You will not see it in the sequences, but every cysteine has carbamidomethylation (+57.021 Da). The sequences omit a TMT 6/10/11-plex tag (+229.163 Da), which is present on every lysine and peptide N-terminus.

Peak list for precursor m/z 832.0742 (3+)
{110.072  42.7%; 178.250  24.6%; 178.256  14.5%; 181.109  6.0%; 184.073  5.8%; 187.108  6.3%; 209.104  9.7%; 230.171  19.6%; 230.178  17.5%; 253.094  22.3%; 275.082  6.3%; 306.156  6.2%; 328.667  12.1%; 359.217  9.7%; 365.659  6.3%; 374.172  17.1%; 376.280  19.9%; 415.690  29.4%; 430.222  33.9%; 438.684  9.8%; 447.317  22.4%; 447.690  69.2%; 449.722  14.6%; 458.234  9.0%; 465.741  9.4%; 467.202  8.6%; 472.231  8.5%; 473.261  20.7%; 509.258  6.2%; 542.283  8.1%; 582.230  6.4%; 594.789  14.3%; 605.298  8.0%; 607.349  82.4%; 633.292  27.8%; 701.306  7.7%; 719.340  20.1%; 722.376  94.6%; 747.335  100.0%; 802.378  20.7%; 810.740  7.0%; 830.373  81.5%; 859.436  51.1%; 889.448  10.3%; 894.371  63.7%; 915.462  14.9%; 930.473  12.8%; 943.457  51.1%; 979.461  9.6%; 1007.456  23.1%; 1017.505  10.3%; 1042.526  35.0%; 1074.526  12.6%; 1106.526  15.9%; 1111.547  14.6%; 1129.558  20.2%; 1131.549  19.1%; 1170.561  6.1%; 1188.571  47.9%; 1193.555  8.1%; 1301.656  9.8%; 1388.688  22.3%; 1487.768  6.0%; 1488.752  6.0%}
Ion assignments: {"376.280": "y1 +K", "447.317": "y2 +A", "607.349": "y3 +C", "722.376": "y4 +D", "859.436": "y5 +H", "430.222": "y5^2+", "930.473": "y6 +A", "465.741": "y6^2+", "1017.505": "y7 +S", "509.258": "y7^2+", "1074.526": "y8 +G", "1131.549": "y9 +G", "1188.571": "y10 +G", "594.789": "y10^2+", "1301.656": "y11 +L", "1388.688": "y12 +S", "1487.768": "y13 +V", "359.217": "b1 +E", "473.261": "b2 +N", "633.292": "b3 +C", "747.335": "b4 +N", "894.371": "b5 +M(+15.99)", "1007.456": "b6 +I", "1106.526": "b7 +V", "1193.555": "b8 +S", "1170.561": "y10-H2O", "830.373": "b5-CH4SO", "943.457": "b6-CH4SO", "1042.526": "b7-CH4SO", "1129.558": "b8-CH4SO", "605.298": "a3", "719.340": "a4", "979.461": "a6", "810.740": "prec-CH4SO^3+", "181.109": "int(AH-CO)", "187.108": "int(VS)", "209.104": "int(AH)", "253.094": "int(HD)", "275.082": "int(NC)", "110.072": "imm. H", "230.171": "cleaved tag"}
Peptide candidates:
1. ENCNM(+15.99)IVSLGGGSAHDCAK - high, 99%
Elemental formula: C95[13C]8H170N28[15N]2O35S3
Theoretical neutral mass: 2493.1816 Da
Share of listed intensity explained: 76%
Cleavages seen: 18 of 18
Protein's organism: Desulfitobacterium hafniense
Neutral mass: 2493.201 Da
Residues the ladder does not order: none

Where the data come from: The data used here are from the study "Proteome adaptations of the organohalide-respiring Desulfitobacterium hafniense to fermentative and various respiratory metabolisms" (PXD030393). The material is from Desulfitobacterium hafniense DCB-2. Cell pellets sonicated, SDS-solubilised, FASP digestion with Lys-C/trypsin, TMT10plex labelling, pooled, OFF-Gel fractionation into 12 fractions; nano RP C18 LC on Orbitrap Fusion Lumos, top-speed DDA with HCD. Sample details: strain: DCB-2; material: cells; extract: OFF-Gel peptide fraction; fraction: 05. Digestion enzyme: trypsin. Acquisition: HCD on Orbitrap Fusion Lumos.